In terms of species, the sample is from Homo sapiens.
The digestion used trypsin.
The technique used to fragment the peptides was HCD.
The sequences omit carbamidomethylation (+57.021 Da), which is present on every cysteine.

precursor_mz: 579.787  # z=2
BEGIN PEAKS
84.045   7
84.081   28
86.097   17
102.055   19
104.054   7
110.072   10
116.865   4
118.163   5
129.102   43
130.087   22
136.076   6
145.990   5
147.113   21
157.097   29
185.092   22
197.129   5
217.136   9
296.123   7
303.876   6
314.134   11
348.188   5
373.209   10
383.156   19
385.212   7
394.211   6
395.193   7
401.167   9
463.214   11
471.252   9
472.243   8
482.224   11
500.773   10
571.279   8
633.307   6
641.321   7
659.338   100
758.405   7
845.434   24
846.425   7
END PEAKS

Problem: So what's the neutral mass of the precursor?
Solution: Take the m/z, subtract 1.00728, multiply what remains by 2, and you get 1157.559 Da.

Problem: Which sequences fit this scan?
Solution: {"SPESVPVDSNK": "almost certain, 99%"}

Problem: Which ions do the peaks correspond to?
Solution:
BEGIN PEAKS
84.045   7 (imm E-H2O)
84.081   28 (imm K-NH3)
86.097   17 (none)
102.055   19 (imm E)
104.054   7 (none)
110.072   10 (none)
116.865   4 (none)
118.163   5 (none)
129.102   43 (y1-H2O)
130.087   22 (y1-NH3)
136.076   6 (none)
145.990   5 (none)
147.113   21 (y1)
157.097   29 (a2)
185.092   22 (b2)
197.129   5 (internal-VP)
217.136   9 (none)
296.123   7 (b3-H2O)
303.876   6 (none)
314.134   11 (b3)
348.188   5 (y3)
373.209   10 (none)
383.156   19 (b4-H2O)
385.212   7 (none)
394.211   6 (none)
395.193   7 (none)
401.167   9 (b4)
463.214   11 (y4)
471.252   9 (none)
472.243   8 (none)
482.224   11 (b5-H2O)
500.773   10 (none)
571.279   8 (none)
633.307   6 (none)
641.321   7 (y6-H2O)
659.338   100 (y6)
758.405   7 (y7)
845.434   24 (y8)
846.425   7 (none)
END PEAKS